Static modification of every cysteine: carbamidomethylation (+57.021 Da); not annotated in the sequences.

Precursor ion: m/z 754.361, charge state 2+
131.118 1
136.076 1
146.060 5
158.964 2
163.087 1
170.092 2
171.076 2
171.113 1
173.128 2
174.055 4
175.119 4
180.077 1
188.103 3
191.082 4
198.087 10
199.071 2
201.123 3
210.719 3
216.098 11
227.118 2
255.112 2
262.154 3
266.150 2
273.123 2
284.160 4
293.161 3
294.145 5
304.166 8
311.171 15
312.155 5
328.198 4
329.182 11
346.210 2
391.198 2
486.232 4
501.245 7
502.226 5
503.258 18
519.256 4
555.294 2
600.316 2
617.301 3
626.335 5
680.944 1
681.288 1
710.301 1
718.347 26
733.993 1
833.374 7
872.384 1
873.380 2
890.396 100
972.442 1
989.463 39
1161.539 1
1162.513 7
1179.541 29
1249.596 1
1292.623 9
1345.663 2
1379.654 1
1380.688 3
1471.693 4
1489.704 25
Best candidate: QSIW(+3.99)VGDTNPGSSR
Estimated probability: 90%
Elemental formula: C62H98N20O24
Matched intensity: 77%
Protein match: Copper resistance protein CopC/CopD (NVIE_014310, A0A060HR63)
Protein's organism: Nitrososphaera viennensis
Neutral mass: 1506.707 Da
Residues the ladder does not order: P10-S12
Fragment ions:
173.128  int. SI-CO
175.119  y1
188.103  a2
198.087  b2-H2O
199.071  b2-NH3
201.123  int. SI
216.098  b2
262.154  y2
304.166  int. IW(+3.99)
311.171  b3-H2O
312.155  b3-NH3
329.182  b3
391.198  int. SIW(+3.99)
486.232  y5-NH3
501.245  b4-H2O
502.226  b4-NH3
503.258  y5
519.256  b4
600.316  b5-H2O
617.301  y6
718.347  y7
833.374  y8
872.384  y9-H2O
890.396  y9
972.442  y10-NH3
989.463  y10
1161.539  y11-H2O
1162.513  y11-NH3
1179.541  y11
1292.623  y12
1379.654  y13

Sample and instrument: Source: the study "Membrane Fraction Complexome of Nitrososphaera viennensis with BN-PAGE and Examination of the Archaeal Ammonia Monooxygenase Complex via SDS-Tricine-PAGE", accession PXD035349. Derived from Nitrososphaera viennensis EN76. Sample conditions: strain: EN76; material: membrane fraction; medium: freshwater medium with ammonium chloride and pyruvate; setting: continuous bioreactor culture; extract: n-dodecyl-beta-D-maltoside solubilised membrane proteins, gel bands. The enzyme used for digestion was trypsin. The experiment used Q Exactive HF as its mass spectrometer. Charge deconvolution was applied to those fragments whose charge was readable.